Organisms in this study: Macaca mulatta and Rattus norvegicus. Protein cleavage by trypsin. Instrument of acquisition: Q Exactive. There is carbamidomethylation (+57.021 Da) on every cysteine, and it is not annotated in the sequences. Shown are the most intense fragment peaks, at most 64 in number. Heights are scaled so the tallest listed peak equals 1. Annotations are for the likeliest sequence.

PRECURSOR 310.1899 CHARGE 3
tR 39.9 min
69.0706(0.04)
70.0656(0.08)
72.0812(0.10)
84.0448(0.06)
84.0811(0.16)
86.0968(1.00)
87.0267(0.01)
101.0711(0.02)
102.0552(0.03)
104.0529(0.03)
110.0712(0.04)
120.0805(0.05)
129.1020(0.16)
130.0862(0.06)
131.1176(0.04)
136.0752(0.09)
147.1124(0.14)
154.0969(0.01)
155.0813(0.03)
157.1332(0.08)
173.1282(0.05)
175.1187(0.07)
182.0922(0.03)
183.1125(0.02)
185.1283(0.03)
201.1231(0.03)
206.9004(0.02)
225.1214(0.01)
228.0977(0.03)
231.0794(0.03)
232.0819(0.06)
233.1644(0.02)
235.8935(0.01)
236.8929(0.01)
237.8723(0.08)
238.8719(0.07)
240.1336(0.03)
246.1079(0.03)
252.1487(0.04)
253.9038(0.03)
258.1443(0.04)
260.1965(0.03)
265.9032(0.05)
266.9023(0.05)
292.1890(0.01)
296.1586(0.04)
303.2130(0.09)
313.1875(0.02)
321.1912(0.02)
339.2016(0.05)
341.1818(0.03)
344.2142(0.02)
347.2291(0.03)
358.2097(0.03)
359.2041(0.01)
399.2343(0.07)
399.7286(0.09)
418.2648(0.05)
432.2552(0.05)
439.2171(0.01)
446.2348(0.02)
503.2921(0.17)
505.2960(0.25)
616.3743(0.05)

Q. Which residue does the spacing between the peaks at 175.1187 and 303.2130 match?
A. The residue matching the gap of 128.0943 is lysine (K), residue mass 128.0950.

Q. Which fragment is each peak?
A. 175.12 -> y1 +R | 303.21 -> y2 +K | 432.26 -> y3 +E | 503.29 -> y4 +A | 252.15 -> y4++ | 616.37 -> y5 +I | 344.21 -> y6++ +A | 313.19 -> b3 +LQA | 399.23 -> y7-H2O++ | 399.73 -> y7-NH3++ | 225.12 -> b2-NH3 | 296.16 -> b3-NH3 | 157.13 -> int. AI-CO | 185.13 -> int. AI | 240.13 -> int. EK-H2O | 258.14 -> int. EK | 84.04 -> imm. E-H2O | 84.08 -> imm. K-NH3 | 86.10 -> imm. L/I | 101.07 -> imm. Q | 102.06 -> imm. E

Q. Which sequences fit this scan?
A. LQAIAEKR
Est. probability: 0.99
Alternative assignments: n/a

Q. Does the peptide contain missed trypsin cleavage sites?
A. 1, after K7.

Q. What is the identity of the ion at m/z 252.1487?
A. Identity of m/z 252.1487: y4++ - the last 4 residues (AEKR), charge 2+.